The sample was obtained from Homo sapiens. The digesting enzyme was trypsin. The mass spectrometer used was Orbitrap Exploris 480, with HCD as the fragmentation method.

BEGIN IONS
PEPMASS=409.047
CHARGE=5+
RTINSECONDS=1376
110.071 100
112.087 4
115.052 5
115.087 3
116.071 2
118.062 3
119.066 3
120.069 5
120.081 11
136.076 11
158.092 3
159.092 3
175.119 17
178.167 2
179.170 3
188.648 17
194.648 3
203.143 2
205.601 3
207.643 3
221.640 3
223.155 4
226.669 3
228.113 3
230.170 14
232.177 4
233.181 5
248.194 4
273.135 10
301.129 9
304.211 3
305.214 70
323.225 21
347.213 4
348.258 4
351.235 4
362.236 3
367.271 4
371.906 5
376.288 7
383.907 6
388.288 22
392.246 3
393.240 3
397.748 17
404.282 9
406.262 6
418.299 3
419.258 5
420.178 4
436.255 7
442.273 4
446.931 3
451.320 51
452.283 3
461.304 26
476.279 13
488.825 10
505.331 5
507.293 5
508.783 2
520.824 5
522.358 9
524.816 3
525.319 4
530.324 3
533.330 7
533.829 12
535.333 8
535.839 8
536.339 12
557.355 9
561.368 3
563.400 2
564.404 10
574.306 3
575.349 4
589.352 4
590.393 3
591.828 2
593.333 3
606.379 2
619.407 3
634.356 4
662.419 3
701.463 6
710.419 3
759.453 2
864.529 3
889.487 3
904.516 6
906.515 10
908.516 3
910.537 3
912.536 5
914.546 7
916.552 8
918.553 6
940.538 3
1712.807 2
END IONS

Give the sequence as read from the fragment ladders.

Neutral precursor mass: 2040.199 Da, from m/z 409.047 at charge 5+.

y ions: C-terminus first, starting mass water plus a proton (19.018):
y1 451.320: +432.302 = K(+304.21)
y2 564.404: +113.084 = L/I
y3 701.463: +137.059 = H
y4 864.529: +163.066 = Y
MH+ - last y ion: 1176.68 = a gap (residues unknown)

b ladder from the N-terminus, baseline proton = 1.007:
b1 404.282: +403.275 = V with the terminal +304.21
b2 461.304: +57.022 = G

Given the precursor mass, the b ion at 461.304 and the y ion at 864.529 break bonds that are 716.38 apart: a gap (residues unknown)

What the steps support is [TMTpro]-VG(716.38 Da)YHLK[TMTpro]; they leave the rest open. I and L are not distinguished.

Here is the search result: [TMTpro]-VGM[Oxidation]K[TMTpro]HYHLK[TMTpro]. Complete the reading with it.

The gap of 716.38 is M[Oxidation]K[TMTpro]H, calculated 716.396.
The whole peptide comes to 2040.212 Da, against 2040.199 measured.

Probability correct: 99%
Interpreted peaks:
110.071  imm H
136.076  imm Y
305.214  tag ion
351.235  y3²⁺
376.288  a1
393.240  b5³⁺
404.282  b1
451.320  y1
461.304  b2
520.824  b4²⁺
564.404  y2
589.352  b5²⁺
701.463  y3
864.529  y4